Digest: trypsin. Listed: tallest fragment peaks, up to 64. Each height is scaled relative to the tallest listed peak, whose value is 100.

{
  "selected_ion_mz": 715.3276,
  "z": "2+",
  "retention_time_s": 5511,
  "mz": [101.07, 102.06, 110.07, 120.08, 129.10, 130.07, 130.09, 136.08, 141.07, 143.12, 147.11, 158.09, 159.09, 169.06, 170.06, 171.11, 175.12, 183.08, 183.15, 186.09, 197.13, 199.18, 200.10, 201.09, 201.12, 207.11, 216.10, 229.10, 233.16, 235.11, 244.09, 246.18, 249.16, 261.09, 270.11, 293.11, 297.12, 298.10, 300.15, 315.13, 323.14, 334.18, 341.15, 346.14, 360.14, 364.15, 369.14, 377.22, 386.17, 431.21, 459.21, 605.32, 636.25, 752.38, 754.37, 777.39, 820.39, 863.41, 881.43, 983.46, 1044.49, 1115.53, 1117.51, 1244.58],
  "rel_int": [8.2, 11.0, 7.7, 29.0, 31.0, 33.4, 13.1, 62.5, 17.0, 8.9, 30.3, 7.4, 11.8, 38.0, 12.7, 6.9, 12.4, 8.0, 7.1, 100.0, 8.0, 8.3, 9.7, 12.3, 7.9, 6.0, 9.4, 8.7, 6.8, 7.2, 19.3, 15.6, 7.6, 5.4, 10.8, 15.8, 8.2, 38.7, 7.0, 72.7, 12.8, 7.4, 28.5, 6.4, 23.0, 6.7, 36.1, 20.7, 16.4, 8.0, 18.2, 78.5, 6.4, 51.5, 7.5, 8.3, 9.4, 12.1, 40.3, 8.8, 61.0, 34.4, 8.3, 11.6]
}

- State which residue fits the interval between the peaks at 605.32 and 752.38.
  The residue matching the gap of 147.06 is phenylalanine (F), residue mass 147.07.

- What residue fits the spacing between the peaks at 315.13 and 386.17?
  Spacing 71.04 -> alanine (A), residue mass 71.04.

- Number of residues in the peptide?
  Peptide length = 12 residues.

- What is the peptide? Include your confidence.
  ANEAYEFPMMVK - 99%

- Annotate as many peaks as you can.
  imm E 102.06
imm F 120.08
y1-H2O 129.10
y1-NH3 130.09
imm Y 136.08
y1 147.11
a2 158.09
b2-NH3 169.06
internal EA-H2O 183.08
b2 186.09
internal EA 201.09
internal AY-CO 207.11
internal NE-CO 216.10
internal PM 229.10
internal AY 235.11
internal NE 244.09
y2 246.18
internal YE 293.11
b3-H2O 297.12
b3-NH3 298.10
b3 315.13
internal EAY-H2O 346.14
internal PMM 360.14
internal EAY 364.15
b4-NH3 369.14
y3 377.22
b4 386.17
internal PMMV 459.21
y5 605.32
y6 752.38
y7 881.43
y8 1044.49
y9 1115.53

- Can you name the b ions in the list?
  b2, b3 and b4.

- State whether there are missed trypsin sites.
  No.

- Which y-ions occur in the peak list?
  y1, y2, y3, y5, y6, y7, y8 and y9.

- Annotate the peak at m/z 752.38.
  m/z 752.38 is y6: the last 6 residues (FPMMVK), charge 1+.